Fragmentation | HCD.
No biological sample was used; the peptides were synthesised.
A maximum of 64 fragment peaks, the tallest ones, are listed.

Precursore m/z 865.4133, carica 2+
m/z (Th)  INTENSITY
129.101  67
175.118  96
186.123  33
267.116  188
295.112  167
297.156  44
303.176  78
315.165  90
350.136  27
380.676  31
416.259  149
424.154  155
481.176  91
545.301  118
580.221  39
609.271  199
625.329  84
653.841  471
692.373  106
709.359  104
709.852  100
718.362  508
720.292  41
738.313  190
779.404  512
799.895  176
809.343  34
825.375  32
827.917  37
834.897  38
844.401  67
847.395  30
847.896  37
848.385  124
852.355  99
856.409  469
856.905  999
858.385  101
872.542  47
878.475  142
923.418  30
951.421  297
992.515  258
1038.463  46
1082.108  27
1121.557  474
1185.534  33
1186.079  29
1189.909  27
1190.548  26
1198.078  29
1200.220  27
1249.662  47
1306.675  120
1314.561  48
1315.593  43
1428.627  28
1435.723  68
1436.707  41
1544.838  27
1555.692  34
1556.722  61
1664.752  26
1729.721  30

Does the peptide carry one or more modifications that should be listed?
No.

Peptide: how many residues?
Residues: 14.

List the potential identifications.
MYEGKENVSFELQR, secure

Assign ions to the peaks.
856.905 is precursor-NH3++; 779.404 is y6; 718.362 is y12++; 1121.557 is y9; 653.841 is y11++; 856.409 is precursor-H2O++; 951.421 is b8; 992.515 is y8; 609.271 is b5; 738.313 is b6; 267.116 is a2; 799.895 is y13++; 295.112 is b2; 424.154 is b3; 416.259 is y3; 878.475 is y7; 1306.675 is y11; 545.301 is y4; 692.373 is y5; 709.359 is y12-H2O++; 709.852 is y12-NH3++; 852.355 is b7; 175.118 is y1; 481.176 is b4; 315.165 is int. EGK; 625.329 is y10++; 303.176 is y2; 1435.723 is y12; 1314.561 is b11; 1249.662 is y10; 1038.463 is b9; 297.156 is int. EGK-H2O; 1555.692 is b13; 186.123 is int. GK; 1185.534 is b10; 350.136 is int. YEG

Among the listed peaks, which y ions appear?
y1, y2, y3, y4, y5, y6, y7, y8, y9, y10, y11, y12 and y13.

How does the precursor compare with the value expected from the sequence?
Calculated m/z: 865.4143; error: -1.2 ppm.

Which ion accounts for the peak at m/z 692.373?
The signal at m/z 692.373 corresponds to y5, namely the last 5 residues (FELQR), charge 1+.

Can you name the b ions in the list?
b2, b3, b4, b5, b6, b7, b8, b9, b10, b11 and b13.